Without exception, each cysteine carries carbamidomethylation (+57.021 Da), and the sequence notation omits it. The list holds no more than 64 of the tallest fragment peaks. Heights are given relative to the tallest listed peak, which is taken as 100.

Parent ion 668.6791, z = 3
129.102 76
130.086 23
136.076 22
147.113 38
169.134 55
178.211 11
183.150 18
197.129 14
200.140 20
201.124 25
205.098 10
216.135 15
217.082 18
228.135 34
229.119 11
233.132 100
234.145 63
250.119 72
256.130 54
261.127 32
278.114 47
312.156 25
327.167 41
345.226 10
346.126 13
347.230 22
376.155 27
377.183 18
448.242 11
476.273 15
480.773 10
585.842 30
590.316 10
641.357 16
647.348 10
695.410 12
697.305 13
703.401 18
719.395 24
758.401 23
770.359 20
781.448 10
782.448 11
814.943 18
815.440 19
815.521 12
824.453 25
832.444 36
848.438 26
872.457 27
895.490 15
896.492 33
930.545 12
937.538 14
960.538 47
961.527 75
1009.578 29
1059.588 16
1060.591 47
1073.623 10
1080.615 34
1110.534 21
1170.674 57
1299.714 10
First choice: M[Oxidation]LDLSEEPIKENIEISK 99%
Chemical formula: C86H146N20O32S; Calculated mass: 2003.0133 Da; Precursor neutral mass: 2003.015 Da; Order not shown by the fragments: M1-L2, S5-E6, N12-I13
What each peak is:
233.132: a2+
129.102: y1-H2O+
234.145: y2+
1170.674: y10+
960.538: y8+
147.113: y1+
832.444: y7+
261.127: b2+
585.842: y10++
376.155: b3+
872.457: y15++
312.156: b3-CH4SO+
130.086: y1-NH3+
758.401: y13++
347.230: y3+
770.359: b7-CH4SO+
815.440: y14++ M+1
703.401: y6+
814.943: y14++
641.357: y11-H2O++
476.273: y4+
216.135: y2-H2O+
197.129: b2-CH4SO+
346.126: SEE internal
695.410: PIKENI internal
1073.623: y9+
647.348: parent-CH4SO+++
1299.714: y11+
480.773: y8++

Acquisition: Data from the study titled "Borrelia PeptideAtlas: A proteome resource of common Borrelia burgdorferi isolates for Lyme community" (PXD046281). Sampled organism(s): Borreliella burgdorferi. Experimental condition: run type: fraction series; strain: B31-5A4; extract: total proteome, high pH reversed-phase fractionation; fraction: fraction 10.